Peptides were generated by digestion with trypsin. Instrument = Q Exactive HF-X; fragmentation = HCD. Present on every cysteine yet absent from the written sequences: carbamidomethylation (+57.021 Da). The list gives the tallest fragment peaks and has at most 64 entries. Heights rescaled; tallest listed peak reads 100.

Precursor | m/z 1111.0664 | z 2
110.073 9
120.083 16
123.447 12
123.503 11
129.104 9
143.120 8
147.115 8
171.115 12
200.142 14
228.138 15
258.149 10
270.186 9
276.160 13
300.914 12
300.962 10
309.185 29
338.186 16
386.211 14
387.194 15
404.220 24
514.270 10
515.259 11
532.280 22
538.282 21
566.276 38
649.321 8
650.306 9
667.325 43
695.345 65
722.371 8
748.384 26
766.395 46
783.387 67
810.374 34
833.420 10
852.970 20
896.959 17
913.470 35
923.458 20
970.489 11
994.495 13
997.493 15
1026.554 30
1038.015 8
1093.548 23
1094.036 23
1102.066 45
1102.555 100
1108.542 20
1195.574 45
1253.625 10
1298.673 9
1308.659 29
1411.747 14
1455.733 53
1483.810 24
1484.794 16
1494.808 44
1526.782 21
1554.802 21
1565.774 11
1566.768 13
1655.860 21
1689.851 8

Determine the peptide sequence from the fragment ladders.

The neutral mass of the precursor (m/z 1111.0664, 2+) is 2220.118 Da.

The y series goes from the C-terminus, and its starting value is water plus a proton (19.018):
y1 147.115: +128.097 = K
y2 276.160: +129.045 = E
y3 404.220: +128.060 = Q
y4 532.280: +128.060 = Q
y5 695.345: +163.065 = Y
y6 810.374: +115.029 = D
y7 923.458: +113.084 = L/I
y8 994.495: +71.037 = A
y9 1108.542: +114.047 = N
y10 1195.574: +87.032 = S
y11 1308.659: +113.085 = L/I
y12 1455.733: +147.074 = F
y13 1554.802: +99.069 = V
y14 1655.860: +101.058 = T
Taking the last y ion from MH+ leaves 565.27 = a gap (residues unknown)

b fragments, read from the N-terminus, starting with one proton (1.007):
b2 228.138: +227.131 = a gap that could be A + R, or L/I + N, or Q + V
b(n) 566.276: +338.138 = a gap (residues unknown)
b(n) 667.325: +101.049 = T
b(n) 766.395: +99.070 = V
b(n) 913.470: +147.075 = F
b(n) 1026.554: +113.084 = L/I
b(n) 1298.673: +272.119 = a gap (residues unknown)
b(n) 1411.747: +113.074 = L/I
b(n) 1526.782: +115.035 = D
b(n) 1689.851: +163.069 = Y

Reading, N- to C-terminus: {227.131}{338.138}TVFLSNALDYQQEK (unresolved stretches are given as masses). I and L are not distinguished.

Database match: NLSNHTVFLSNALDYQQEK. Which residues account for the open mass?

227.131 = NL (calculated 227.127)
338.138 = SNH (calculated 338.134)
The whole peptide comes to 2220.081 Da, against 2220.118 measured.

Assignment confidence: 99%
Ions assigned: imm. H 110.073, imm. F 120.083, y1-H2O 129.104, y1 147.115, a2 200.142, b2 228.138, y2-H2O 258.149, y2 276.160, internal HTV 338.186, y3-H2O 386.211, y3-NH3 387.194, y3 404.220, y4-H2O 514.270, y4-NH3 515.259, y4 532.280, a5 538.282, b5 566.276, b6-H2O 649.321, b6 667.325, y5 695.345, b7-H2O 748.384, b7 766.395, y6 810.374, y15^2+ 896.959, b8 913.470, y7 923.458, y8 994.495, y17^2+ 997.493, b9 1026.554, b18^2+ 1038.015, precursor-H2O^2+ 1102.066, precursor-NH3^2+ 1102.555, y9 1108.542, y10 1195.574, b12 1298.673, y11 1308.659, b13 1411.747, y12 1455.733, b14 1526.782, y13 1554.802, y14 1655.860, b15 1689.851